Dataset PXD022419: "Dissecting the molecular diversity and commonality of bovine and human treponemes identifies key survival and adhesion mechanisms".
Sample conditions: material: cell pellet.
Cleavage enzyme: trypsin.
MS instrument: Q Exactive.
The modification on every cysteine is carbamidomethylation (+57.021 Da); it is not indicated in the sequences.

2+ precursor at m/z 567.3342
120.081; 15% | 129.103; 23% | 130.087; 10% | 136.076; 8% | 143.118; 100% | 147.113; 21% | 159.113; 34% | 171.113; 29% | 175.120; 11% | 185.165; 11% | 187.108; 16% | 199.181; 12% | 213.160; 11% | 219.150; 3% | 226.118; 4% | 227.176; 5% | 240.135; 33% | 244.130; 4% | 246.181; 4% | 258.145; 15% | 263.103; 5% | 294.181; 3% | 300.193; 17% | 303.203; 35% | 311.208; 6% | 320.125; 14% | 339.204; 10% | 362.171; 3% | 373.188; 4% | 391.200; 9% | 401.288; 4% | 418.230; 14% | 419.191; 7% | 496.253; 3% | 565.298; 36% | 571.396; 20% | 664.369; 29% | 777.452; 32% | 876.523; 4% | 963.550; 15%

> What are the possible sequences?
GISVLVFDGVK
Confidence: 0.99
Runners-up: nothing close

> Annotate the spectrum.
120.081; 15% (immonium F) | 129.103; 23% (y1-H2O) | 130.087; 10% (y1-NH3) | 136.076; 8% (unassigned) | 143.118; 100% (a2) | 147.113; 21% (y1) | 159.113; 34% (internal SV-CO) | 171.113; 29% (b2) | 175.120; 11% (unassigned) | 185.165; 11% (internal VL-CO) | 187.108; 16% (internal SV) | 199.181; 12% (unassigned) | 213.160; 11% (internal VL) | 219.150; 3% (unassigned) | 226.118; 4% (unassigned) | 227.176; 5% (unassigned) | 240.135; 33% (b3-H2O) | 244.130; 4% (unassigned) | 246.181; 4% (y2) | 258.145; 15% (b3) | 263.103; 5% (internal FD) | 294.181; 3% (unassigned) | 300.193; 17% (internal ISV) | 303.203; 35% (y3) | 311.208; 6% (unassigned) | 320.125; 14% (internal FDG) | 339.204; 10% (b4-H2O) | 362.171; 3% (internal VFD) | 373.188; 4% (unassigned) | 391.200; 9% (unassigned) | 401.288; 4% (unassigned) | 418.230; 14% (y4) | 419.191; 7% (internal VFDG) | 496.253; 3% (unassigned) | 565.298; 36% (y5) | 571.396; 20% (unassigned) | 664.369; 29% (y6) | 777.452; 32% (y7) | 876.523; 4% (y8) | 963.550; 15% (y9)